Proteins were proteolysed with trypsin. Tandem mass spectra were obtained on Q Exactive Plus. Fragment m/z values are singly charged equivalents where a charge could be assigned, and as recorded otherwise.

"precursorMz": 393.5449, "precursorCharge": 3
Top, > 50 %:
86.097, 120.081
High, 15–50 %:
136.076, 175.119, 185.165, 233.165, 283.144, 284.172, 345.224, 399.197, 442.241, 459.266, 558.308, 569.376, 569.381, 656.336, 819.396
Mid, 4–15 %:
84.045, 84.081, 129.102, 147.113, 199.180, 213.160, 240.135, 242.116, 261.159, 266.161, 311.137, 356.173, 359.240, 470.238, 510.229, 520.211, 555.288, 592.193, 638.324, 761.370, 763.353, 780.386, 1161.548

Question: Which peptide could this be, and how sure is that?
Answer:
- VLFYTGVN[Deamidated]HK - 99%

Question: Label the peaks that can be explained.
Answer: 84.081 [Imm-K-17]; 86.097 [Imm-L/I]; 120.081 [Imm-F]; 129.102 [y1-18]; 136.076 [Imm-Y]; 147.113 [y1]; 185.165 [a2]; 213.160 [b2]; 233.165 [int LF-28]; 261.159 [int LF]; 266.161 [y2-18]; 283.144 [int FY-28]; 284.172 [y2]; 311.137 [int FY]; 399.197 [y3]; 555.288 [y5]; 638.324 [y6-18]; 656.336 [y6]; 819.396 [y7]

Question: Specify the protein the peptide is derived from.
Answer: Elongation factor G 1 (fusA, Q9HWD2), residues 30 to 39.

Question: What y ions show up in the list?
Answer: y1, y2, y3, y5, y6 and y7.

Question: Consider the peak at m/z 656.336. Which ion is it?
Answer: What appears at m/z 656.336 is y6, namely the last 6 residues (TGVNHK), charge 1+.

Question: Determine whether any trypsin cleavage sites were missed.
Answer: None.